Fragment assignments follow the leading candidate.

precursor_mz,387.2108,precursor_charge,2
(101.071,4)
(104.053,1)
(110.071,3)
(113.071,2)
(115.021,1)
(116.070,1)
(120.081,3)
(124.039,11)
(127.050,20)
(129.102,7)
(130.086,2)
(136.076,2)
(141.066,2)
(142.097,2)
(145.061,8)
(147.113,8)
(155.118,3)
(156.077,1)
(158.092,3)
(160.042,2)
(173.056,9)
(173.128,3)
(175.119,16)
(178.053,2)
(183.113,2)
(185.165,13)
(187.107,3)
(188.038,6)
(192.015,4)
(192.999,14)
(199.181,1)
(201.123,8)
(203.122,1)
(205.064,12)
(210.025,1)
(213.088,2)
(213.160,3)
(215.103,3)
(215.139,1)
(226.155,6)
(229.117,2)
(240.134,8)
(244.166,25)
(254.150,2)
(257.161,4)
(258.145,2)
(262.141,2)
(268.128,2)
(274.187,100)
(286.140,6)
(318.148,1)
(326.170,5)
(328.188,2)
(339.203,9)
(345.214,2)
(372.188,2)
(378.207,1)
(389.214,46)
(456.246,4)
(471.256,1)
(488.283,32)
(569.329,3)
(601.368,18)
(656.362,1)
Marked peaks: y1 +R at 175.119, y2 +V at 274.187, y3 +D at 389.214, y4 +V at 488.283, y5 +L at 601.368, b2 +GD at 173.056, b3 +L at 286.140, y1-NH3 at 158.092, y2-NH3 at 257.161, y3-NH3 at 372.188, y4-NH3 at 471.256, b3-H2O at 268.128, a2 at 145.061, a3 at 258.145, parent-H2O++ at 378.207, LV-CO internal at 185.165, VD-CO internal at 187.107, DL-CO internal at 201.123, LV internal at 213.160, VD internal at 215.103, DL internal at 229.117, DLV internal at 328.188
Sequence: GDLVDVR - 99%
PTMs: none | Molecular formula: C32H56N10O12 | Theoretical neutral mass: 772.4079 Da | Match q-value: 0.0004 | Neutral mass: 772.407 Da | Residues whose order the peaks leave open: G1-D2

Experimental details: Protease: trypsin. Recorded with HCD fragmentation (instrument: Q Exactive).